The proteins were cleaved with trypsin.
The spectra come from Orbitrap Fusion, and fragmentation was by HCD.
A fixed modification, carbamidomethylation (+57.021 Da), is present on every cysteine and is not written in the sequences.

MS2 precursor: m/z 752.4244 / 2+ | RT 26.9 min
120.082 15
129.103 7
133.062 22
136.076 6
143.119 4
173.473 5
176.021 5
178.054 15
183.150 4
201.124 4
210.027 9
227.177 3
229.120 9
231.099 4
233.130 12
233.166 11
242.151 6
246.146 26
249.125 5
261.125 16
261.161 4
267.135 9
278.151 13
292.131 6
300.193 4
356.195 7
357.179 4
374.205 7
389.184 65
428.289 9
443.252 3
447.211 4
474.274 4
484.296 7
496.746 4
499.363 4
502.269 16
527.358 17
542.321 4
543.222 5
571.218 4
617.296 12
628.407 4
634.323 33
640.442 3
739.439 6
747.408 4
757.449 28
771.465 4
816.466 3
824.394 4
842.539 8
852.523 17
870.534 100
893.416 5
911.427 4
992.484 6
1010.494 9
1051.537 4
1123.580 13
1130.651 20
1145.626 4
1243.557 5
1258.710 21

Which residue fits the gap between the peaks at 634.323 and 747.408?
Subtraction gives 113.085, which matches the residue mass of leucine or isoleucine (L/I) (113.084).

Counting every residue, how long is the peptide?
A total of 13 residues.

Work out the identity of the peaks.
133.06 -> y1 +N, 246.15 -> y2 +L, 374.21 -> y3 +Q, 634.32 -> y5 +PY, 747.41 -> y6 +I, 428.29 -> b4, 527.36 -> b5 +V, 628.41 -> b6 +T, 757.45 -> b7 +E, 870.53 -> b8 +I, 484.30 -> b9++ +P, 1130.65 -> b10 +Y, 1258.71 -> b11 +Q, 229.12 -> y2-NH3, 356.20 -> y3-H2O, 357.18 -> y3-NH3, 617.30 -> y5-NH3, 739.44 -> b7-H2O, 852.52 -> b8-H2O, 499.36 -> a5, 842.54 -> a8, 201.12 -> SI internal, 231.10 -> TE internal, 233.13 -> PY-CO internal, 242.15 -> QL internal, 261.13 -> PY internal, 292.13 -> YQ internal, 300.19 -> SIV internal, 389.18 -> PYQ internal, 443.25 -> VTEI internal, 502.27 -> IPYQ internal, 136.08 -> immonium Y

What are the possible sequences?
KSIVVTEIPYQLN, probability 99%

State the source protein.
DNA topoisomerase (ATP-hydrolyzing) (gyrA_2, A0A2C9CEK9, Kuenenia stuttgartiensis), residues 256 to 268 (not unique: other genes encoding it, 1).

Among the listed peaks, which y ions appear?
y1, y2, y3, y5 and y6.

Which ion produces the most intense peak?
m/z 870.534 is due to b8, that is, the first 8 residues (KSIVVTEI), charge 1+.